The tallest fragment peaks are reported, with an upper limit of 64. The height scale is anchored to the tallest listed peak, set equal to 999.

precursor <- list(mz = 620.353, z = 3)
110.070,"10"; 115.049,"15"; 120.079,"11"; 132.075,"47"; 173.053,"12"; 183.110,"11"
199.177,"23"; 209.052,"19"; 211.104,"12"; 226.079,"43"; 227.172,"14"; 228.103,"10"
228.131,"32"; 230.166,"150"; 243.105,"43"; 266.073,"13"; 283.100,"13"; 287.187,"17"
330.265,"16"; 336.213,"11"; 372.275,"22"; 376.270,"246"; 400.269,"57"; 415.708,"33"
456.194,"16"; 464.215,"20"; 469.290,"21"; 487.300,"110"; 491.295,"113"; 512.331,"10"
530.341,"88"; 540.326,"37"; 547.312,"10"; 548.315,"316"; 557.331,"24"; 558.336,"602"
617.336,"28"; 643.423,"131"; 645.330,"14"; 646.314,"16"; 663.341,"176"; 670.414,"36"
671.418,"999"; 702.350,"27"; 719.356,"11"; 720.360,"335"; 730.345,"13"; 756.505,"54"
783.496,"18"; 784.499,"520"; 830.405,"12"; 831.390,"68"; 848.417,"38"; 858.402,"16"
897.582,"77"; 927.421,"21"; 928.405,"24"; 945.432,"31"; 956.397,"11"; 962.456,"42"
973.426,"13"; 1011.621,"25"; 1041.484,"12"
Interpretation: (+229.16)-GISALLLNQGN(+0.98)GDK(+229.16)
Est. probability: 0.99
Modifications: a TMT 6/10/11-plex tag on the N-terminus, deamidation on N11 and a TMT 6/10/11-plex tag on K14
Chemical formula: C75[13C]8H141N19[15N]2O26
Theoretical neutral mass: 1858.0566 Da
Explained intensity: 90%
Bond coverage: 13 of 13
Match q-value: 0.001
Measured neutral mass: 1858.037 Da
Order taken from the database: none
Peak identities:
110.070,"10" (?); 115.049,"15" (?); 120.079,"11" (?); 132.075,"47" (?); 173.053,"12" (int(GN(+0.98))); 183.110,"11" (?)
199.177,"23" (int(LL-CO)); 209.052,"19" (?); 211.104,"12" (?); 226.079,"43" (?); 227.172,"14" (int(LL)); 228.103,"10" (?)
228.131,"32" (int(LN)); 230.166,"150" (cleaved tag); 243.105,"43" (int(NQ)); 266.073,"13" (?); 283.100,"13" (?); 287.187,"17" (b1+)
330.265,"16" (?); 336.213,"11" (?); 372.275,"22" (a2+); 376.270,"246" (y1+); 400.269,"57" (b2+); 415.708,"33" (y6-H2O++)
456.194,"16" (?); 464.215,"20" (?); 469.290,"21" (b3-H2O+); 487.300,"110" (b3+); 491.295,"113" (y2+); 512.331,"10" (?)
530.341,"88" (a4+); 540.326,"37" (b4-H2O+); 547.312,"10" (?); 548.315,"316" (y3+); 557.331,"24" (?); 558.336,"602" (b4+)
617.336,"28" (?); 643.423,"131" (a5+); 645.330,"14" (y4-H2O+); 646.314,"16" (y4-NH3+); 663.341,"176" (y4+); 670.414,"36" (?)
671.418,"999" (b5+); 702.350,"27" (y5-H2O+); 719.356,"11" (?); 720.360,"335" (y5+); 730.345,"13" (?); 756.505,"54" (a6+)
783.496,"18" (?); 784.499,"520" (b6+); 830.405,"12" (y6-H2O+); 831.390,"68" (y6-NH3+); 848.417,"38" (y6+); 858.402,"16" (?)
897.582,"77" (b7+); 927.421,"21" (?); 928.405,"24" (?); 945.432,"31" (y7-NH3+); 956.397,"11" (?); 962.456,"42" (y7+)
973.426,"13" (?); 1011.621,"25" (b8+); 1041.484,"12" (?)

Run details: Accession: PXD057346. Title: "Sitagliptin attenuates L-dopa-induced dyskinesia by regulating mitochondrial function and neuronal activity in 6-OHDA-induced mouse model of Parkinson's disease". Organism of origin: Mus musculus. Sample details: run type: fraction series; material: striatum; mixed conditions: vehicle + L-dopa and sitagliptin + L-dopa; fraction: fraction 11. Protease used: trypsin. How were the spectra acquired? On Orbitrap Exploris 240, using HCD.